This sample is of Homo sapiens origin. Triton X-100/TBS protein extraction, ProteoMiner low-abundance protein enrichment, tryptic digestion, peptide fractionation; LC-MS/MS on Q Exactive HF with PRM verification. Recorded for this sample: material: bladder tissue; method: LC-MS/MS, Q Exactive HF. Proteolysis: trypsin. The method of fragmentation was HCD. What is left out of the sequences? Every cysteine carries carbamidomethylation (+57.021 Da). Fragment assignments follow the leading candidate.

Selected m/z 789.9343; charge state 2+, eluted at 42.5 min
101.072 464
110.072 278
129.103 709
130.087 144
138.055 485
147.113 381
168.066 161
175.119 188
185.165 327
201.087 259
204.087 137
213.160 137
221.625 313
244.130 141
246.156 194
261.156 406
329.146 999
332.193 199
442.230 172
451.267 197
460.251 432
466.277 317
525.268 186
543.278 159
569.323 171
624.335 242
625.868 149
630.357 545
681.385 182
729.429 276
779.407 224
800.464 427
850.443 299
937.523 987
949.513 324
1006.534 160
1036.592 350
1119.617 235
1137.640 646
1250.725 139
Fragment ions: 147.113 -> y1 +K, 261.156 -> y2 +N, 332.193 -> y3 +A, 460.251 -> y5 +GA, 630.357 -> y7 +GI, 729.429 -> y8 +V, 800.464 -> y9 +A, 937.523 -> y10 +H, 1036.592 -> y11 +V, 1137.640 -> y12 +T, 569.323 -> y12++, 1250.725 -> y13 +I, 625.868 -> y13++, 201.087 -> b2 +AE, 329.146 -> b3 +Q, 442.230 -> b4 +I, 543.278 -> b5 +T, 779.407 -> b7 +VH, 850.443 -> b8 +A, 949.513 -> b9 +V, 1006.534 -> b10 +G, 1119.617 -> b11 +I, 129.103 -> y1-H2O, 130.087 -> y1-NH3, 244.130 -> y2-NH3, 681.385 -> y14-NH3++, 525.268 -> b5-H2O, 451.267 -> int. ITVH, 101.072 -> imm. Q, 110.072 -> imm. H
Sequences that fit: {"AEQITVHAVGIGAANK": "99%"}
Elemental formula: C68H115N21O22
Precursor error: +0.9 ppm
Bond coverage: 13 of 15
Protein match: Collagen alpha-5(VI) chain (COL6A5, A8TX70)
Taxon: Homo sapiens
Precursor neutral mass: 1577.854 Da
Order taken from the database: A1-E2, G12-A13